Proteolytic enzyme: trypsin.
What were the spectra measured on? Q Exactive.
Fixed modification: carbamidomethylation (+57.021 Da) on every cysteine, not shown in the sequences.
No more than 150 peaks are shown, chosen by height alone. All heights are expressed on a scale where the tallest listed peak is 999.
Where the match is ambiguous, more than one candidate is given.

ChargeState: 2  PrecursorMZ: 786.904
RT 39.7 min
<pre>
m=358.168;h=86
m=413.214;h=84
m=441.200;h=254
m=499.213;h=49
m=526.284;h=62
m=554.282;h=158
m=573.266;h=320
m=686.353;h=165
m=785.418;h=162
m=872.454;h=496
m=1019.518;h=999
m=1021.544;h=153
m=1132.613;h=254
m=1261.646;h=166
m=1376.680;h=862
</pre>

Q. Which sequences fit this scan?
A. PVDELFSVIPEDGR
Probability correct: 99%

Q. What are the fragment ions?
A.
1019.518,y9
1376.680,y12
872.454,y8
573.266,y5
441.200,b4
1132.613,y10
1261.646,y11
686.353,y6
554.282,b5

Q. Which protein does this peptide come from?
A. Protein PLASTID TRANSCRIPTIONALLY ACTIVE 16, chloroplastic (PTAC16, Q9STF2), residues 332 to 345 (other genes whose proteins hold it: 1).